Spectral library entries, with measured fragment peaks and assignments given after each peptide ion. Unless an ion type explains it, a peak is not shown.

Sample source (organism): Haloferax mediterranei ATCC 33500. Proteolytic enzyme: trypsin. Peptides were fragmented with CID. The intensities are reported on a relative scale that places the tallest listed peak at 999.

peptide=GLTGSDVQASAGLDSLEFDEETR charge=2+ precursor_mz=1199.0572
74.059	281	immonium T
143.118	679	a(2)
175.119	556	y(1)
200.101	298	QA internal
276.165	547	y(2)
531.235	999	b(6)
612.302	219	b(7)-18
630.306	944	b(7)
758.366	522	b(8)
796.346	674	y(6)
884.408	480	y(16)^2
916.424	322	b(10)
925.396	530	y(7)
969.458	546	b(11)-18
1044.501	291	b(12)
1105.502	222	y(21)-17^2
1113.991	816	y(21)^2
1125.505	640	y(9)
1157.579	282	b(13)
1240.521	569	y(10)
1410.626	859	y(12)
1601.757	309	b(17)
1639.740	808	y(15)
Estimated confidence: very high

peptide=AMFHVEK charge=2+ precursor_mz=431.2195
72.080	166	immonium V
101.108	73	immonium K
104.053	111	immonium M
110.071	160	immonium H
120.079	291	immonium F
129.101	89	y(1)-18
175.090	999	a(2)
330.179	206	y(5)^2
384.203	142	FHV internal
395.699	157	y(6)^2
512.287	117	y(4)
513.246	149	FHVE internal
659.353	896	y(5)
715.313	110	b(6)
790.406	126	y(6)
Estimated confidence: high

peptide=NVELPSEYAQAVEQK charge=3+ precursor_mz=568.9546
72.080	523	immonium V
86.096	239	immonium L/I
101.070	235	immonium Q
130.087	157	y(1)-17
136.076	999	immonium Y
186.122	538	a(2)
207.111	183	YA-28 internal
214.119	119	b(2)
235.109	308	YA internal
275.172	289	y(2)
315.163	111	a(3)
351.689	170	y(6)^2
456.246	177	b(4)
503.282	138	y(4)
553.301	117	b(5)
574.318	189	y(5)
623.299	130	b(6)-17
625.305	214	y(11)^2
702.378	232	y(6)
773.415	180	y(7)
Estimated confidence: very high